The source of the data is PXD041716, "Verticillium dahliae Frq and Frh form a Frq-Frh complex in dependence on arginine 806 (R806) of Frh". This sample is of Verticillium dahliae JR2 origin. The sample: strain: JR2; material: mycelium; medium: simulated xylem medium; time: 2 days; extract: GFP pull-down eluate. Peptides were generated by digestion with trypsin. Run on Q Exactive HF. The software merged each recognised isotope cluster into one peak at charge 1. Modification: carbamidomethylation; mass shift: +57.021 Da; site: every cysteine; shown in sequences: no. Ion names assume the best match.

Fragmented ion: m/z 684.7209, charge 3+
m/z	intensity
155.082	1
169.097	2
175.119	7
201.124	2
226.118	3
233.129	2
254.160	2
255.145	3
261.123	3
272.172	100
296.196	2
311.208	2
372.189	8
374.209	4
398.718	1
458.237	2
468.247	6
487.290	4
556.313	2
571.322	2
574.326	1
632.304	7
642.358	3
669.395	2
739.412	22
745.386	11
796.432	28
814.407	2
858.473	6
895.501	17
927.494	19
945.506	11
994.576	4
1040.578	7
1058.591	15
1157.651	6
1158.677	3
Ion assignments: 155.082 -> internal GP, 169.097 -> internal AP, 175.119 -> y1, 201.124 -> internal LS, 226.118 -> b2-H2O, 233.129 -> internal PY-CO, 254.160 -> y2-H2O, 255.145 -> y2-NH3, 261.123 -> internal PY, 272.172 -> y2, 372.189 -> b4, 374.209 -> internal PYI, 398.718 -> y8^2, 458.237 -> y4, 468.247 -> internal PALAD, 487.290 -> internal PYIL, 571.322 -> y5, 574.326 -> internal PYILS, 632.304 -> b6, 642.358 -> y6, 739.412 -> y7, 745.386 -> b7, 796.432 -> y8, 858.473 -> b8, 895.501 -> y9, 927.494 -> b9-H2O, 945.506 -> b9, 994.576 -> y10, 1040.578 -> b10-H2O, 1058.591 -> b10, 1157.651 -> b11
Rank 1: KDGAPYILSLVVGPALADPR
Reliability: confident, 99%
Modifications: none | Formula: C94H154N24O27 | Theoretical neutral mass: 2051.1415 Da | Mass error: -0.3 ppm | Matched intensity: 96% | Observed mass: 2051.141 Da